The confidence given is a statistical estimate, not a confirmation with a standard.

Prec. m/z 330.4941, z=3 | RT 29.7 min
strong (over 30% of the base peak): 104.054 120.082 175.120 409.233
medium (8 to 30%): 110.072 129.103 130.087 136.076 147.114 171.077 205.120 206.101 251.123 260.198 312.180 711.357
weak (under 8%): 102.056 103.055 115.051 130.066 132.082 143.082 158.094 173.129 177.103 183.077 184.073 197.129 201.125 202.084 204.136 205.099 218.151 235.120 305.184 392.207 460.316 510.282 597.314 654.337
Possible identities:
1. MFGGSTPHR (99%)
Chemical formula: C42H64N14O12S; Theoretical neutral mass: 988.4549 Da; Matched intensity: 66%; Cleavages seen: 7 of 8; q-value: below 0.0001; Protein: Vesicular-fusion protein SEC18 (SEC18, P34732); Location: 250-258; Protein's organism: Candida albicans
Fragment matches: 104.054 [M immonium], 110.072 [H immonium], 115.051 [internal-GG], 120.082 [F immonium], 158.094 [y1-NH3], 175.120 [y1], 177.103 [internal-FG-CO], 184.073 [internal-GGS-H2O], 202.084 [internal-GGS], 205.099 [internal-FG], 205.120 [y3++], 235.120 [internal-PH], 251.123 [a2], 312.180 [y2], 392.207 [y3-NH3], 409.233 [y3], 510.282 [y4], 597.314 [y5], 654.337 [y6], 711.357 [y7]

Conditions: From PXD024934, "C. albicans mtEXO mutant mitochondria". Derived from Candida albicans. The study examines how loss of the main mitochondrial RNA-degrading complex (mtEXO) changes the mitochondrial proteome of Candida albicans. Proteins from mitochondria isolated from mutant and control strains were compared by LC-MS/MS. Conditions of this sample: material: isolated mitochondria; extract: FASP trypsin digest. Enzyme: trypsin. Instrument: LTQ Orbitrap Elite; fragmentation: HCD.